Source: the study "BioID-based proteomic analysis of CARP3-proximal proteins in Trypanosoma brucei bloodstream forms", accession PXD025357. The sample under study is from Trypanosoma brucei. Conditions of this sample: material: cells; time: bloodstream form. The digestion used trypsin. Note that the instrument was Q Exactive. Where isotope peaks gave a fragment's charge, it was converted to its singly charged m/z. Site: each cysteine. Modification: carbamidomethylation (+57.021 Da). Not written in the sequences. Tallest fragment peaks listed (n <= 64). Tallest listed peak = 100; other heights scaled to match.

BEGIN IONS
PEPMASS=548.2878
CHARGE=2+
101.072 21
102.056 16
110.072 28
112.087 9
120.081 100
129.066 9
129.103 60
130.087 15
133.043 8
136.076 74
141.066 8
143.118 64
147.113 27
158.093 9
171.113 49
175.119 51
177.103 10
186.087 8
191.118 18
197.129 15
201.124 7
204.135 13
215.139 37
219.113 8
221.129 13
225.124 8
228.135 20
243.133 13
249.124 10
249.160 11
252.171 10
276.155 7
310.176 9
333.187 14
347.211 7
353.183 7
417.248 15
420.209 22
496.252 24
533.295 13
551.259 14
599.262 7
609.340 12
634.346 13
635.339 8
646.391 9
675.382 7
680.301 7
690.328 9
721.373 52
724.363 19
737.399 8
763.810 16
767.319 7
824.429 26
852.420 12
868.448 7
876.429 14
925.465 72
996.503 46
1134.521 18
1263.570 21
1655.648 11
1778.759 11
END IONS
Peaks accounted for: 147.11 = y(1) +K; 204.14 = y(2) +G; 420.21 = y(4) +SE; 533.30 = y(5) +L; 634.35 = y(6) +T; 721.37 = y(7) +S; 868.45 = y(8) +F; 925.47 = y(9) +G; 996.50 = y(10) +A; 171.11 = b(2) +VA; 228.14 = b(3) +G; 129.10 = y(1)-H2O; 130.09 = y(1)-NH3; 143.12 = a(2); 102.06 = immonium E; 120.08 = immonium F
ID: VAGFSTLSEGK
Confidence in the match: almost certain, 99%
Modified residues: none
Chemical formula: C48H78N12O17
Calculated mass: 1094.5608 Da
Precursor error: +0.2 ppm
Intensity explained: 45%
Backbone bonds with an ion: 9 of 10
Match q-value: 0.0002
Protein's organism: Trypanosoma brucei
Residues the ladder does not order: S8-E9